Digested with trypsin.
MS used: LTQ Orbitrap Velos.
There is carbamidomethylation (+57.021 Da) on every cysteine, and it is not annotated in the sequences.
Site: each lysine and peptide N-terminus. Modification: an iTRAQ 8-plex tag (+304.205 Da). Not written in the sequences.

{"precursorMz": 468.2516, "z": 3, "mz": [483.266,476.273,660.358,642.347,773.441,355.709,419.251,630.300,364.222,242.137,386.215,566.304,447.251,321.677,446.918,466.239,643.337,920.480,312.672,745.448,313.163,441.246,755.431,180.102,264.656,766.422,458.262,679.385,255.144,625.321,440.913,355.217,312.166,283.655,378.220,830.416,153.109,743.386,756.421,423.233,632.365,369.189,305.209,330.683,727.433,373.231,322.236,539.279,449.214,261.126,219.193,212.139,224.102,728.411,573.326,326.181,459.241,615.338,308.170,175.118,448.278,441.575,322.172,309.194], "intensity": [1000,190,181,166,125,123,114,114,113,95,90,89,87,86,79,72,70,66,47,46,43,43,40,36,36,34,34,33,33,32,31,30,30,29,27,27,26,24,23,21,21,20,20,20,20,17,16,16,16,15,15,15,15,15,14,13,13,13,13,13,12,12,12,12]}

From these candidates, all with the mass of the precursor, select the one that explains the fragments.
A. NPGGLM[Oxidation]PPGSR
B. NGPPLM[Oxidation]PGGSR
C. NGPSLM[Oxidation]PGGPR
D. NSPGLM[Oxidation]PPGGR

Result: C, NGPSLM[Oxidation]PGGPR.

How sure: 99%
Annotated peaks: 175.118 y1+; 386.215 y4+; 483.266 y5+; 242.137 y5++; 630.300 y6+; 743.386 y7+; 830.416 y8+; 419.251 b1+; 476.273 b2+; 573.326 b3+; 660.358 b4+; 773.441 b5+; 920.480 b6+; 255.144 y2-NH3+; 312.166 y3-NH3+; 369.189 y4-NH3+; 466.239 y5-NH3+; 566.304 y6-CH4SO+; 679.385 y7-CH4SO+; 766.422 y8-CH4SO+; 458.262 b2-H2O+; 642.347 b4-H2O+; 643.337 b4-NH3+; 755.431 b5-H2O+; 756.421 b5-NH3+; 448.278 a2+; 632.365 a4+; 745.448 a5+; 446.918 precursor-CH4SO+++; 261.126 int. LM[Oxidation]; 305.209 tag ion; 447.251 precursor-CH4SO+++ 13C